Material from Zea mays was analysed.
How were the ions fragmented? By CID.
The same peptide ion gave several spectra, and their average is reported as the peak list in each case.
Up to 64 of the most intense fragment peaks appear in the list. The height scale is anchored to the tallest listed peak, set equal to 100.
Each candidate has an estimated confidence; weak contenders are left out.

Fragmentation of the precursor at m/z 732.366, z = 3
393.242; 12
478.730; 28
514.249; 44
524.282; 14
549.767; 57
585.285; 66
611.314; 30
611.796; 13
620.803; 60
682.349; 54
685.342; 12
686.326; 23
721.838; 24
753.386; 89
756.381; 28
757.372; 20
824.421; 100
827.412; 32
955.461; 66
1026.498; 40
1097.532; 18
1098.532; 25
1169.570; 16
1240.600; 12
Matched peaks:
- 393.242: y3
- 478.730: b10²⁺
- 514.249: b11²⁺
- 524.282: y4
- 549.767: b12²⁺
- 585.285: b13²⁺
- 611.314: y5
- 611.796: b14-H2O²⁺
- 620.803: b14²⁺
- 682.349: y6
- 685.342: b7
- 686.326: b15²⁺
- 721.838: b16²⁺
- 753.386: y7
- 756.381: b8
- 757.372: b8 isotope
- 824.421: y8
- 827.412: b9
- 955.461: y9
- 1026.498: y10
- 1097.532: y11
- 1098.532: b12
- 1169.570: b13
- 1240.600: b14
Likeliest peptide: KTPGSDVAAEAAAAMAAASMVFK
Certainty: 99%
Mods: none
Chemical formula: C94H155N25O31S2
Explained intensity: 100%
Backbone bonds with an ion: 14 of 22